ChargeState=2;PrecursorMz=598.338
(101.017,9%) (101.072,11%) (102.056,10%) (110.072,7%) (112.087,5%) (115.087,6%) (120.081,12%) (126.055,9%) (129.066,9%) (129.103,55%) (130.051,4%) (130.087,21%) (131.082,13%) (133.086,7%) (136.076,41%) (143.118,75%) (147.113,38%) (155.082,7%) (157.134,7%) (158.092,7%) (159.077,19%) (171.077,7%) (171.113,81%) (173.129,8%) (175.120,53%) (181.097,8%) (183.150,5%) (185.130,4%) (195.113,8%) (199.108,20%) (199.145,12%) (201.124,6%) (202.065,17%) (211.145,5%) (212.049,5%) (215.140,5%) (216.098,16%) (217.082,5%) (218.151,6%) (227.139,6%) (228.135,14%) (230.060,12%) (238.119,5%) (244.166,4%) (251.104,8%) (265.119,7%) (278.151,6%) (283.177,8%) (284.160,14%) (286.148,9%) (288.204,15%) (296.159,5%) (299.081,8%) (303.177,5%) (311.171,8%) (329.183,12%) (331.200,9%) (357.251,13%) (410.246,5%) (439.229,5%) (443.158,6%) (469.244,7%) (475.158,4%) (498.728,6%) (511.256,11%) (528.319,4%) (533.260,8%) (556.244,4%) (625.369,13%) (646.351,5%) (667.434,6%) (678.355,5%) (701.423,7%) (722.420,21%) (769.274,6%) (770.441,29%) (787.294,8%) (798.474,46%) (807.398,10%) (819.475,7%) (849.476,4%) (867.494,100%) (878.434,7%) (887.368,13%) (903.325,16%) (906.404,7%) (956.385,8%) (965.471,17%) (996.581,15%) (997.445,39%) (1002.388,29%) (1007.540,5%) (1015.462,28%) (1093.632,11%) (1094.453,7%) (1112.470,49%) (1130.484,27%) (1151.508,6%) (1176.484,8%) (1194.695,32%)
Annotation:
147.11 y1
357.25 y3
770.44 y7
867.49 y8
171.11 b2
228.14 b3
329.18 b4
129.10 y1-H2O
130.09 y1-NH3
311.17 b4-H2O
143.12 a2
278.15 internal-TPP-H2O
296.16 internal-TPP
511.26 internal-PPNTT
Sequence: GIGTPPNTTPIK [99%]
Modified residues: none; Elemental formula: C53H90N14O17; Intensity explained: 32%; Bonds covered: 6 of 11; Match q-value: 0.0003; Observed mass: 1194.661 Da; Order not fixed by the main ion series: G1-I2, P6-T9, P10-I11

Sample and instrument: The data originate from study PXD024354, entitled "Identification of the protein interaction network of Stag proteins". Sample source (organism): Homo sapiens. Recorded for this sample: strain: HCT116 RAD21-mAID-mClover OsTIR1; material: chromatin-bound protein immunoprecipitate. The digesting enzyme was trypsin. The instrument used was Q Exactive. Charge deconvolution was applied to those fragments whose charge was readable.